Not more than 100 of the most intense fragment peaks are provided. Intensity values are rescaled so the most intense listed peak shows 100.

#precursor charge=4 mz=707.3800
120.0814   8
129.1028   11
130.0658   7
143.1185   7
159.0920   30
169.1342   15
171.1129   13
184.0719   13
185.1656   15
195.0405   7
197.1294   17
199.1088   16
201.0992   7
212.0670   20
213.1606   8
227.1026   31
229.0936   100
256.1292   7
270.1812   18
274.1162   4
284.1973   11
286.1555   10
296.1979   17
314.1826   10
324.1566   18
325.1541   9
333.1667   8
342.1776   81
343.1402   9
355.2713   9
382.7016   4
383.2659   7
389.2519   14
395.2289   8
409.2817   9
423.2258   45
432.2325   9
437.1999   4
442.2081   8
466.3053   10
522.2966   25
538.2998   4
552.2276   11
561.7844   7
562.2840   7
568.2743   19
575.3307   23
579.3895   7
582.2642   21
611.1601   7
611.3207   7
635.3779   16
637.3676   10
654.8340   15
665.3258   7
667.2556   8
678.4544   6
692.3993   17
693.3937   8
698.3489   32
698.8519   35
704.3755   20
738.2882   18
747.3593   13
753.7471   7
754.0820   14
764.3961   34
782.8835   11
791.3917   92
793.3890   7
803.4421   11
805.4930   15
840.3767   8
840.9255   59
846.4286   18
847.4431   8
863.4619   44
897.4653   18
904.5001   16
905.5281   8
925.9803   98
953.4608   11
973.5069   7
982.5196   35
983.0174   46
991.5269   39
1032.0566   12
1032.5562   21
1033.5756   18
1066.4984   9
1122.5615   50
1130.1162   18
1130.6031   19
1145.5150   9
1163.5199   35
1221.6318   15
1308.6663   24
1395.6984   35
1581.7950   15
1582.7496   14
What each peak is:
y3	389.2519
y4	575.3307
y5	704.3755
y6	803.4421
y8	991.5269
y9	1122.5615
y9(2+)	561.7844
y10	1221.6318
y10(2+)	611.3207
y11	1308.6663
y11(2+)	654.8340
y12	1395.6984
y12(2+)	698.3489
y13(2+)	791.3917
y14(2+)	840.9255
y15(2+)	897.4653
y16(2+)	925.9803
y17(2+)	982.5196
y18(2+)	1032.0566
y20(2+)	1130.1162
y20(3+)	753.7471
b2	229.0936
b3	342.1776
b5	568.2743
b6	665.3258
b7	764.3961
b8	863.4619
b10	1033.5756
y1-H2O	129.1028
y8-H2O	973.5069
y13-NH3(2+)	782.8835
b2-NH3	212.0670
b3-NH3	325.1541
a2	201.0992
a3	314.1826
int IG-CO	143.1185
int PV-CO	169.1342
int IG	171.1129
int VI-CO	185.1656
int PV	197.1294
int PE-CO	199.1088
int VI	213.1606
int PE	227.1026
int VIG	270.1812
int IGI	284.1973
int VW	286.1555
int PVV	296.1979
int PEP	324.1566
int VIGI	383.2659
int PVVI	409.2817
int PEPV	423.2258
int PVVIG	466.3053
int PEPVV	522.2966
int PVVIGI	579.3895
int PEPVVI	635.3779
imm(W)	159.0920
y9(2+) iso1	562.2840
y12(2+) iso1	698.8519
y20(3+) iso1	754.0820
y17(2+) iso1	983.0174
y18(2+) iso1	1032.5562
Assignment: NNIPEPVVIGIVWSSVMSTVEWNKK, confident, 99%
Monoisotopic mass: 2825.4786 Da
Error: +4.3 ppm
Intensity explained: 78%
Bond coverage: 19 of 24
Source protein: eIF5-mimic protein 2 (BZW1, Q7L1Q6)
Position in protein: 285-309
Order not fixed by the main ion series: P4-E5, S18-T19, N23-K25

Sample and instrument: The sample was prepared from Homo sapiens. Proteins were cut into peptides with trypsin. How were the ions fragmented? By HCD.